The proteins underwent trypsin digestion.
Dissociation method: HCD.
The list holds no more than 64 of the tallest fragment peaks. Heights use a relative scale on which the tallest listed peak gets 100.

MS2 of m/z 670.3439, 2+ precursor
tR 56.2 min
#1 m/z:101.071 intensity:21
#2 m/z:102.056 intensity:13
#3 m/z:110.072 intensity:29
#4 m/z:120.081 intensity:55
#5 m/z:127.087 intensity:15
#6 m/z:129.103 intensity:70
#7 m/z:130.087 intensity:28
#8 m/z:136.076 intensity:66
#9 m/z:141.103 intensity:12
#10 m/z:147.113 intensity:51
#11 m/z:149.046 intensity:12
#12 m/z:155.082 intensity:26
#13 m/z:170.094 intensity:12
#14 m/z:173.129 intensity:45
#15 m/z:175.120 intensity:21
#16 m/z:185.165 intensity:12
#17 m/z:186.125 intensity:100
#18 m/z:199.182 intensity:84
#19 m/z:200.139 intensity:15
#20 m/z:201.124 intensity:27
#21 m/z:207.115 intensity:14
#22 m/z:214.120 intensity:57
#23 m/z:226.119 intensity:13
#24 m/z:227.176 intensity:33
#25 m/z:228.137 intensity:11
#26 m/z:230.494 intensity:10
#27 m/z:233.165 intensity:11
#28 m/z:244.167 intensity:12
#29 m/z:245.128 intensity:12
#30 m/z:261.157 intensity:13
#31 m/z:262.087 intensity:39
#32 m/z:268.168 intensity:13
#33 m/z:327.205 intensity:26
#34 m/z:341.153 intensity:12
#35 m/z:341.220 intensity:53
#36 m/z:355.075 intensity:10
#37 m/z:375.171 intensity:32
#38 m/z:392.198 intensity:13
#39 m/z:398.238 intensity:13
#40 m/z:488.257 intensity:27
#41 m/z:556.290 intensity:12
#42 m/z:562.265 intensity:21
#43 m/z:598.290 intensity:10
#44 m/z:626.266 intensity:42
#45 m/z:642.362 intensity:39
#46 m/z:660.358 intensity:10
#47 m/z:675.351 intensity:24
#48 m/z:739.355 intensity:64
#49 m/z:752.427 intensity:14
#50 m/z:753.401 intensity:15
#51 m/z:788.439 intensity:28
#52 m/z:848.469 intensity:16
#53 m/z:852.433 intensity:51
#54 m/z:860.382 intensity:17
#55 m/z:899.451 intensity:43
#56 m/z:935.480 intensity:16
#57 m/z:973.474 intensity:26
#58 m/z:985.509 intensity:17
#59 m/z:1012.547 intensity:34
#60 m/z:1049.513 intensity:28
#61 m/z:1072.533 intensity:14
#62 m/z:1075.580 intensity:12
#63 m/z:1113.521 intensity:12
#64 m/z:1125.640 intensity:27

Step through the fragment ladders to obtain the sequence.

Precursor: m/z 670.3439; charge: 2+; neutral mass: 1338.673 Da.

From the C-terminus, the y series, with water plus one proton (19.018) as its origin:
y1 147.113: +128.095 = K
y2 261.157: +114.044 = N
y3 392.198: +131.041 = M
y5 626.266: +234.068 = maybe C + M, or M(+15.99) + S; order not shown
y6 739.355: +113.089 = L/I
y7 852.433: +113.078 = L/I
y9 1113.521: +261.088 = maybe M(+15.99) + N; order not shown
What is left from the last y ion to MH+: 226.16 = perhaps L/I + L/I

b ions read from the N-terminal end; the starting point is a proton (1.007):
b2 227.176: +226.169 = perhaps L/I + L/I
b3 341.220: +114.044 = N
b4 488.257: +147.037 = M(+15.99)

That gives <226.169>NM(ox)LL<234.068>MNK; these steps do not settle the rest. Mass does not tell L from I, so L stands for either.

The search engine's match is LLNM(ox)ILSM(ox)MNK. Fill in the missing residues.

226.169 = LL (calculated 226.168)
234.068 = SM(ox) (calculated 234.067)
Peptide mass: 1338.671 Da (calculated).

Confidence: 98%
Ion assignments: y1-H2O (129.103); y1-NH3 (130.087); y1 (147.113); a2 (199.182); b2 (227.176); y2 (261.157); b3 (341.220); y3-NH3 (375.171); y3 (392.198); b4 (488.257); y5-CH4SO (562.265); y5 (626.266); y6-CH4SO (675.351); y6 (739.355); y7-CH4SO (788.439); y7 (852.433); y8-CH4SO (935.480); y9-CH4SO (1049.513); y9 (1113.521)